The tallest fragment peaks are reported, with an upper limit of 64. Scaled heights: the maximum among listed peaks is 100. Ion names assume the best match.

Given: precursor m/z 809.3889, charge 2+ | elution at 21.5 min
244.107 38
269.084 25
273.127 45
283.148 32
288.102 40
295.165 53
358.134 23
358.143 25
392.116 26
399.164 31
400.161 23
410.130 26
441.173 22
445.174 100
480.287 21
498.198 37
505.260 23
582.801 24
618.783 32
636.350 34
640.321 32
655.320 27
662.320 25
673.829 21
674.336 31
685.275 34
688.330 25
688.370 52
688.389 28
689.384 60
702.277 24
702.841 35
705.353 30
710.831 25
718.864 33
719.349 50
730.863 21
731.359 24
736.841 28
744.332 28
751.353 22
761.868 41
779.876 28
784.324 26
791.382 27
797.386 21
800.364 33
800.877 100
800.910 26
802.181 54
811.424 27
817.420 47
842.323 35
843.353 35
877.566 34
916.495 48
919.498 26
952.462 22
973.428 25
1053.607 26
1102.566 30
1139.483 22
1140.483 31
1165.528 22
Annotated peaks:
| m/z | ion |
|---|---|
| 295.165 | y2 |
| 480.287 | y4 |
| 688.370 | y6 |
| 817.420 | y7 |
| 916.495 | y8 |
| 1102.566 | y9 |
| 445.174 | b5 |
| 702.277 | b7 |
| 662.320 | b13++ |
| 498.198 | b6-H2O |
| 784.324 | b8-NH3 |
| 800.877 | precursor-NH3++ |
| 358.134 | internal-NGDA |
Shortlist: {"ASNGDAWVEAHGKLY": "99%"}
Formula: C72H104N20O23
Calculated mass: 1616.7583 Da
Error: +3.0 ppm
Matched intensity: 28%
Backbone bonds with an ion: 7 of 14
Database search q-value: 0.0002
Protein's organism: Mus musculus
Neutral mass: 1616.763 Da
Order not shown by the fragments: A1-D5, A10-H11, G12-K13, L14-Y15

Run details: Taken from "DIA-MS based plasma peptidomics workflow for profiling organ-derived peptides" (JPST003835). Sample source (organism): Mus musculus. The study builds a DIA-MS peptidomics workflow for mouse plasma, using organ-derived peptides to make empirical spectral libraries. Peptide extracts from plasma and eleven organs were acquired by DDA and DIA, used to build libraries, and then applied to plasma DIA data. The sample: material: kidney; extract: endogenous peptide extract. No enzymatic digestion preceded the measurement of these peptides. The spectra were recorded on timsTOF HT.